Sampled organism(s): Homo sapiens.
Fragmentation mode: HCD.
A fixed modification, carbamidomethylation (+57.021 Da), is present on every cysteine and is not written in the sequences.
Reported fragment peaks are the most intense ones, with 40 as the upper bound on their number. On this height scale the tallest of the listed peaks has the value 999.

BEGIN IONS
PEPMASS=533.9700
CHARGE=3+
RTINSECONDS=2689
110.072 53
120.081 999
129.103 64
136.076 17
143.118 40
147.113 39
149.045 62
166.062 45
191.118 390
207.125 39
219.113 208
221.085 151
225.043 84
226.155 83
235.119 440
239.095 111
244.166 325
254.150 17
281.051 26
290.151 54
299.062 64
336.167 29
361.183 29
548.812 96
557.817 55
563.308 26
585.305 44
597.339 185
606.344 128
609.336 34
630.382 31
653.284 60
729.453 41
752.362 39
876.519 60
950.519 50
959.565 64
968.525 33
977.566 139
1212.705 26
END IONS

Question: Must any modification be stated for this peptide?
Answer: No, none.

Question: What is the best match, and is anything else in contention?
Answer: FAAVPHTFVTTALPK
Reliability: near certain
Also possible: none found

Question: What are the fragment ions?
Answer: immonium F at 120.081, int PH at 235.119, a2 at 191.118, y2 at 244.166, b2 at 219.113, y11-H2O++ at 597.339, y9 at 977.566, y11++ at 606.344, y10-H2O++ at 548.812, y2-H2O at 226.155, y9-H2O at 959.565, y1-H2O at 129.103, y8 at 876.519, y10++ at 557.817, b3 at 290.151, immonium H at 110.072, y7 at 729.453, int PH-CO at 207.125, y1 at 147.113, y6 at 630.382, int PHT at 336.167

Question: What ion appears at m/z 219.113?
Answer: m/z 219.113, ion b2, the first 2 residues (FA), charge 1+.

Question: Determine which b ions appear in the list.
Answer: b2 and b3.

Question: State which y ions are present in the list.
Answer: y1, y2, y6, y7, y8, y9, y10 and y11.

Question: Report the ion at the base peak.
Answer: The m/z 120.081 peak is immonium F, meaning the immonium ion of phenylalanine.